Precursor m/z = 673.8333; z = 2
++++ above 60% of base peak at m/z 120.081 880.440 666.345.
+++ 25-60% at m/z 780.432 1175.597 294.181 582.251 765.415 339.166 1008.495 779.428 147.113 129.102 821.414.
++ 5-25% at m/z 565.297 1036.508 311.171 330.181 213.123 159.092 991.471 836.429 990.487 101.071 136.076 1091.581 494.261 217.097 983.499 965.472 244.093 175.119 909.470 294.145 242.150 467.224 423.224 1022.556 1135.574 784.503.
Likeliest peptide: (-17.03)-QNLQDVTAAEFK - high, 99%
Modified residues: cyclisation to pyroglutamate on the N-terminus | Bonds covered: 9 of 11
Ion assignments: 120.081 -> Imm-F; 880.440 -> y8; 666.345 -> y6; 294.181 -> y2; 582.251 -> b5; 765.415 -> y7; 339.166 -> b3; 1008.495 -> y9; 147.113 -> y1; 129.102 -> y1-H2O; 565.297 -> y5; 311.171 -> a3; 991.471 -> y9-NH3; 990.487 -> y9-H2O; 101.071 -> Imm-Q; 494.261 -> y4; 244.093 -> int(QD); 242.150 -> int(LQ); 467.224 -> b4; 423.224 -> y3

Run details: The sample originates from Nicotiana benthamiana. The sample: material: leaf nuclear fractions and isolated Cajal bodies; extract: fluorescence-activated sorted nuclei and particles, crosslink reversed; method: label-free, Orbitrap Exploris 480, top20 HCD; pooled peak list. Proteolysis: trypsin. Note that fragments of known charge are reported as if singly charged.